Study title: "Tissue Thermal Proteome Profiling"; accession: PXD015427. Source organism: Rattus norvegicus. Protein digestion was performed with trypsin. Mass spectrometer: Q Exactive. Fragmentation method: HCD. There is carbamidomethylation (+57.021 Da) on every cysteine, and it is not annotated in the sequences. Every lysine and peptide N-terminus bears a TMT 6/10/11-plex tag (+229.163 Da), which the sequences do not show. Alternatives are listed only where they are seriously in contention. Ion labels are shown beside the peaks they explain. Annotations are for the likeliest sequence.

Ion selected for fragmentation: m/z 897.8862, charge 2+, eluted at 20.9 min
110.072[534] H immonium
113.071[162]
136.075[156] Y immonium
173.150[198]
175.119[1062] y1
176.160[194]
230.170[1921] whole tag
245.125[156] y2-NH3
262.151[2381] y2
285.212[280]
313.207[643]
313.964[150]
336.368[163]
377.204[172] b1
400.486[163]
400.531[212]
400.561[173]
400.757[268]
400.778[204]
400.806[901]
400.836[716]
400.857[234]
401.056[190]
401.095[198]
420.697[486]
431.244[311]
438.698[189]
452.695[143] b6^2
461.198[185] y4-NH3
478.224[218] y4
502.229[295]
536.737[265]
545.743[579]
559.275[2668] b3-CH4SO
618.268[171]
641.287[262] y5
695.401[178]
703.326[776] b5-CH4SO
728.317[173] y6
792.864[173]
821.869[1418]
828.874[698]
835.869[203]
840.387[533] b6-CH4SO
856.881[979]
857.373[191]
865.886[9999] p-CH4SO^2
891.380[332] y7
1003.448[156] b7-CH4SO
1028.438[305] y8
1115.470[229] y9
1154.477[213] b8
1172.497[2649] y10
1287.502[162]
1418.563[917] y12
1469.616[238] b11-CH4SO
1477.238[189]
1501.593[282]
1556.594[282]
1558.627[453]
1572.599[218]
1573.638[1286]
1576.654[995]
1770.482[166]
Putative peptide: M[Oxidation]MN[Deamidated]GSHYSYSESR
Estimated confidence: very high
Intensity explained: 63% | From protein: Parkinson disease protein 7 homolog (Park7, O88767) | Location: 133-145 | Species: Rattus norvegicus | Neutral mass: 1793.758 Da | Residues whose order the peaks leave open: M2-N3, S10-E11